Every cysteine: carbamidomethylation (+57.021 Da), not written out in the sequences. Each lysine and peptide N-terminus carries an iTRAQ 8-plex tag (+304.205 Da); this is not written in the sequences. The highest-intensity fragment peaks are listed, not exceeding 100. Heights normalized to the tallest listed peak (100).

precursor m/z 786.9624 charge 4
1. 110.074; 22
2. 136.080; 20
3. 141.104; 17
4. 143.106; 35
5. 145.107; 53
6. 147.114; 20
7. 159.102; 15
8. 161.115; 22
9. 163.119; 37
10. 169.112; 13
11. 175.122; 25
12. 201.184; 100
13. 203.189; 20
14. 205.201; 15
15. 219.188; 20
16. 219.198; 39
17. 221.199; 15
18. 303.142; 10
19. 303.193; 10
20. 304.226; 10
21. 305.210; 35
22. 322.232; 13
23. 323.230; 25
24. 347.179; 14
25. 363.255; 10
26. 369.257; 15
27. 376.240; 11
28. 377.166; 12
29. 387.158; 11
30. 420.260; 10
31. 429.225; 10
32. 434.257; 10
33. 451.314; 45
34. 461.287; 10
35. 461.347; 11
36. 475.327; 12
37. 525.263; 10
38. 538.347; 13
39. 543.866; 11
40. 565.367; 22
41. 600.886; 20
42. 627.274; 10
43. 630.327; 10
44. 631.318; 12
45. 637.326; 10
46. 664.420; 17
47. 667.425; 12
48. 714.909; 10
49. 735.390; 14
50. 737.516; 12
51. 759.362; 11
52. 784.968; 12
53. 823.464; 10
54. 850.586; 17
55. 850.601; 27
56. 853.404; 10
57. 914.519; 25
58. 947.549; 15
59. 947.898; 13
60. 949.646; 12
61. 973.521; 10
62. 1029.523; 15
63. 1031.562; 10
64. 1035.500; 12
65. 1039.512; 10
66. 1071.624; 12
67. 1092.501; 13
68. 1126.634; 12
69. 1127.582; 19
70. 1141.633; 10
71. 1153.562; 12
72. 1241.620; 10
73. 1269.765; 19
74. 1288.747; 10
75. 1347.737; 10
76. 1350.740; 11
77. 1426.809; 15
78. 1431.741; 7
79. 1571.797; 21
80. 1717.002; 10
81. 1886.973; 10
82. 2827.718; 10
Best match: KLVHNIDASKPDYSVNK [99%]
Mods: only the fixed ones
Formula: C113[13C]28H234N36[15N]4O39
Theoretical neutral mass: 3143.8378 Da
Backbone bonds with an ion: 12 of 16
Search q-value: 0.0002
Source protein: Cupin type-1 domain-containing protein (Ahy_A03g010686, A0A445DN63)
Residues: 247-263
Taxon: Arachis hypogaea
Neutral mass: 3143.820 Da
Order not fixed by the main ion series: I6-D7, S9-D12
Annotation:
- whole tag, 305.210
- b1^2, 369.257
- y4^2, 376.240
- y1, 451.314
- b3^2, 475.327
- b4^2, 543.866
- y2, 565.367
- b5^2, 600.886
- y3, 664.420
- b1, 737.516
- b9-18^2, 784.968
- y9^2, 823.464
- b2, 850.601
- y5, 914.519
- b3, 949.646
- y10, 1717.002

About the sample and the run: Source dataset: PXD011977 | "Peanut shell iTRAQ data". The sample was obtained from Arachis hypogaea. Experimental condition: run type: fraction series; material: shell; extract: high-pH reversed-phase peptide fraction; itraq channels: mixed treatment conditions. enzyme=trypsin. Tandem mass spectra were obtained on TripleTOF 5600.